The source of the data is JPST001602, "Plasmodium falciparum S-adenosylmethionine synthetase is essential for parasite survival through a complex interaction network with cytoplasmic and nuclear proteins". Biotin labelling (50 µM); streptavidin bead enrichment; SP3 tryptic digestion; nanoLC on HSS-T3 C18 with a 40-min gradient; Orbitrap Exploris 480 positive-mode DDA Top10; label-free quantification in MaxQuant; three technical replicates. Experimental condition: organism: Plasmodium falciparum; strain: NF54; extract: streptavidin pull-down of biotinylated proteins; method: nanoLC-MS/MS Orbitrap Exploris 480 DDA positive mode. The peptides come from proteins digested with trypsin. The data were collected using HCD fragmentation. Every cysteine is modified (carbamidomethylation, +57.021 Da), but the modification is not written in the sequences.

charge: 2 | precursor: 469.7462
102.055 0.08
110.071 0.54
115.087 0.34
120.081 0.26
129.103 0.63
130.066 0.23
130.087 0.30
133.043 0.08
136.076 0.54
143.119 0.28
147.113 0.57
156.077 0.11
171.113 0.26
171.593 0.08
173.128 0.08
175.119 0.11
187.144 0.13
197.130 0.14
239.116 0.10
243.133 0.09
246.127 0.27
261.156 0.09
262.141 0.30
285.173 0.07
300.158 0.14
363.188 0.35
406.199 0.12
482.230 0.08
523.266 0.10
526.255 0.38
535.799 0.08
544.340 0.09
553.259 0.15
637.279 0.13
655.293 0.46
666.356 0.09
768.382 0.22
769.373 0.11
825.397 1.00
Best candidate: LGIEYTDK
Match confidence: 0.99
Could also be: nothing close
Modified residues: none
Elemental formula: C42H67N9O15
Calculated monoisotopic mass: 937.4757 Da
Explained intensity: 64%
Backbone bonds with an ion: 7 of 7
Cleavage: one end was not made by the enzyme
Interpreted peaks:
  147.113 y1
  262.141 y2
  363.188 y3
  526.255 y4
  655.293 y5
  768.382 y6
  825.397 y7
  171.113 b2
  129.103 y1-18
  130.087 y1-17
  637.279 y5-18
  143.119 a2
  243.133 internal IE
  300.158 internal GIE
  406.199 internal IEY
  102.055 imm. E
  136.076 imm. Y